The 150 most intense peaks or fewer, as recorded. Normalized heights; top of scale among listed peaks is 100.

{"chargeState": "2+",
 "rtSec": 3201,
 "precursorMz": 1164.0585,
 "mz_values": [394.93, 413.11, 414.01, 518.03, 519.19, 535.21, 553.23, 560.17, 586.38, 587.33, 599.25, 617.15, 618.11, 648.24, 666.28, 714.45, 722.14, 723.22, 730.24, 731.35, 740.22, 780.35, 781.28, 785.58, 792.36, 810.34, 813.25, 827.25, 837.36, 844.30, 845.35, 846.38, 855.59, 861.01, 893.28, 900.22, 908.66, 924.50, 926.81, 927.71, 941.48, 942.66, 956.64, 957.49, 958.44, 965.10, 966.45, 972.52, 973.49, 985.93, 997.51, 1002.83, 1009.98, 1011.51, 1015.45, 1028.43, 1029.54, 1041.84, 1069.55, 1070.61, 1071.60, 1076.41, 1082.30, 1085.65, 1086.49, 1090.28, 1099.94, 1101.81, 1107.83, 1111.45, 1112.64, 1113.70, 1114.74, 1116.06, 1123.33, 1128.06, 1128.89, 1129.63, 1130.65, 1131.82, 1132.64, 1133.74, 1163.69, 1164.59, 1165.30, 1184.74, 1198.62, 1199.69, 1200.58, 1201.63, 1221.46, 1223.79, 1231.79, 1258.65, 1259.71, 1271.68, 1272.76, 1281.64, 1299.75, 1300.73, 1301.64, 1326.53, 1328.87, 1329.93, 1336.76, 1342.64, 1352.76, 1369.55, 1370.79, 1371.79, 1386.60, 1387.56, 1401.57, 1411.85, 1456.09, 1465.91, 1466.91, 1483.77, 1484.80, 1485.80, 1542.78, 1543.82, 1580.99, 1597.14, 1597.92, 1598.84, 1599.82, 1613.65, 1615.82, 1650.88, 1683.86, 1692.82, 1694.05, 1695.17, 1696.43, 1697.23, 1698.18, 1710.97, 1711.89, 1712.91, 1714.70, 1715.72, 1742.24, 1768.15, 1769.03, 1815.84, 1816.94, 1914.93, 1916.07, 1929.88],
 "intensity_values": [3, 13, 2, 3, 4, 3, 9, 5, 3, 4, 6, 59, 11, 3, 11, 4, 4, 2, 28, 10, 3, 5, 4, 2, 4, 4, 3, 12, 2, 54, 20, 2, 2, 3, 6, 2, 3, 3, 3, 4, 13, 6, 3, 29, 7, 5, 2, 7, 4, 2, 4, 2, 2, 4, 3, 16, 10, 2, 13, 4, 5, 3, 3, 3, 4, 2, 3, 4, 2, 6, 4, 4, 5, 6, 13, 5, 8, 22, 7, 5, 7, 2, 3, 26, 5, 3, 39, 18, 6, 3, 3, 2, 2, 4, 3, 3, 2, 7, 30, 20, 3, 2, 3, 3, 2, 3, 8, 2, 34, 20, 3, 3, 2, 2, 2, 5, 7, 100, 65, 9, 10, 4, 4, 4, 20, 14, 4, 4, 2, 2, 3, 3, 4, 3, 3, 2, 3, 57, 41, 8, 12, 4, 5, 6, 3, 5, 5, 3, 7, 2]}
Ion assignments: 413.11: y3, 560.17: y4, 617.15: y5, 730.24: y6, 844.30: y7, 957.49: y8, 1028.43: y9, 1129.63: y10, 1386.60: y12, 1542.78: y13, 1714.70: y15, 1815.84: y16, 941.48: b8, 1069.55: b9, 1198.62: b10, 1299.75: b11, 1370.79: b12, 1483.77: b13, 1597.92: b14, 1710.97: b15, 1914.93: b17, 827.25: y7-NH3, 1111.45: y10-H2O, 1369.55: y12-NH3, 924.50: b8-NH3, 1281.64: b11-H2O, 1352.76: b12-H2O, 1692.82: b15-H2O, 1271.68: a11, 414.01: y3 M+1, 618.11: y5 M+1, 731.35: y6 M+1, 845.35: y7 M+1, 942.66: b8 M+1, 958.44: y8 M+1, 1029.54: y9 M+1, 1070.61: b9 M+1, 1112.64: y10-H2O M+1, 1130.65: y10 M+1, 1199.69: b10 M+1, 1300.73: b11 M+1, 1371.79: b12 M+1, 1387.56: y12 M+1, 1484.80: b13 M+1, 1543.82: y13 M+1, 1598.84: b14 M+1, 1711.89: b15 M+1, 1715.72: y15 M+1, 1816.94: y16 M+1
Rank 1: IWVLTGDRQETAINIGM(ox)SC(triox)R
Estimated confidence: 0.85
Modifications: oxidation on M17 and trioxidation on C19
Elemental formula: C96H159N29O34S2
Monoisotopic mass: 2326.1046 Da
Precursor error: -0.9 ppm
Cleavages seen: 13 of 19
Species: Saccharomyces cerevisiae
Neutral mass: 2326.102 Da
Residues the ladder does not order: I1-L4, G6-D7, S18-R20

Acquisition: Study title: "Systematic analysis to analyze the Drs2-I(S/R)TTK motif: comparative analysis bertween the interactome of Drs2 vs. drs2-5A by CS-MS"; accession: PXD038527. Species of origin: Saccharomyces cerevisiae. Conditions of this sample: material: cells; treatment: DSSO crosslinking 2.5 mM; extract: GFP-Trap pull-down. The proteins underwent trypsin digestion. The mass spectrometer used was LTQ Orbitrap Velos, with CID as the fragmentation method. Fragment masses are of low resolution, good to about 0.5 m/z.